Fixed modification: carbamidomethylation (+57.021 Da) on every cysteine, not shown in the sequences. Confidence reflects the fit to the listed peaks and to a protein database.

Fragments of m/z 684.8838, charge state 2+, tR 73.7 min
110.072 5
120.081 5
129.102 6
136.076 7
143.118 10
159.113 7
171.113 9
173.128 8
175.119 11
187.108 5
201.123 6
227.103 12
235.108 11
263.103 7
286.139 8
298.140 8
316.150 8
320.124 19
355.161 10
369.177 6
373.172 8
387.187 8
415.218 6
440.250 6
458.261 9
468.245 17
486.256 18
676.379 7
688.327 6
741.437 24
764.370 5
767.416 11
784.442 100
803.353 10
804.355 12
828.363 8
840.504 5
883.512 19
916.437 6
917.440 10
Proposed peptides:
* AVDSLVPIGRGQ[Deamidated]R (95%)
Elemental formula: C58H101N19O19
Theoretical neutral mass: 1367.7521 Da
Backbone bonds with an ion: 6 of 12
From protein: ATP synthase F(1) complex subunit alpha, mitochondrial (ATP5F1A, P25705)
Location: 195-207
Species: Homo sapiens
Neutral mass: 1367.753 Da
Stretches of unproven order: A1-V2, P7-Q12
Explained peaks: 175.119 [y1]; 784.442 [y7]; 883.512 [y8]; 171.113 [b2]; 286.139 [b3]; 373.172 [b4]; 486.256 [b5]; 767.416 [y7-NH3]; 355.161 [b4-H2O]; 468.245 [b5-H2O]; 143.118 [a2]; 458.261 [a5]; 173.128 [int. SL-CO]; 201.123 [int. SL]; 298.140 [int. DSL-H2O]; 316.150 [int. DSL]; 415.218 [int. VDSL]

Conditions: Organism: Homo sapiens. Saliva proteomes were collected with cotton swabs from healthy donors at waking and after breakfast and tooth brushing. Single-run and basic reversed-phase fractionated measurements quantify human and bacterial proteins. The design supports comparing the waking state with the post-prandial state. Protein cleavage by trypsin. Tandem mass spectra were obtained by HCD.